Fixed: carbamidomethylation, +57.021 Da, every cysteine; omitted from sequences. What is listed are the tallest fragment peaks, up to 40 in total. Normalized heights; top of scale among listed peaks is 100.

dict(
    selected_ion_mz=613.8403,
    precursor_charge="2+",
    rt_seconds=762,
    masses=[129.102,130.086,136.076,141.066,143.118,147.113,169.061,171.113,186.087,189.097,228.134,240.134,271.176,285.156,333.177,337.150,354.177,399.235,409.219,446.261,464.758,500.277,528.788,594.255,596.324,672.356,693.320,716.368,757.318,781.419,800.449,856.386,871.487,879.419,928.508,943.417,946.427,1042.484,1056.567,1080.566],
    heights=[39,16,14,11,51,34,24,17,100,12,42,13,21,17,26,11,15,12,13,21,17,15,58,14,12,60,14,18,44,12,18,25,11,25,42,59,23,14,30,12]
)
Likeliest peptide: GLGAGAKPEIGEK
Probability: 0.99
Lower-ranked matches: n/a
Mods: none | Formula: C53H91N15O18 | Calculated monoisotopic mass: 1225.6667 Da | Precursor mass error: -0.5 ppm | Order not fixed by the main ion series: G1-L2, P8-E9, G11-E12
Peak labels:
672.356	y6
528.788	y11++
143.118	a2
928.508	y9
228.134	b3
129.102	y1-H2O
147.113	y1
1056.567	y11
333.177	y3
446.261	y4
800.449	y7
171.113	b2
464.758	y9++
130.086	y1-NH3
500.277	y10++
409.219	b6-H2O
781.419	b9
1080.566	b12
871.487	y8
Another precursor seems to contribute: ANVSVYNM(ox)EGK [z=2] - b2 186.087, b3 285.156, y5 594.255, y6 757.318, y7 856.386, y8 943.417, y9 1042.484

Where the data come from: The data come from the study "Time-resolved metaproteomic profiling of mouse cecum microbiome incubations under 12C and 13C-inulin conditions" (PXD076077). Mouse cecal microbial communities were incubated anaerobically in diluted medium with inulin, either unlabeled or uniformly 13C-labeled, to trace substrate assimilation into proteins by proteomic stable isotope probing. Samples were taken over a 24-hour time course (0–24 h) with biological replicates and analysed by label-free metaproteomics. Digest: trypsin. Mass spectrometer: Orbitrap Fusion. Fragmentation method: HCD.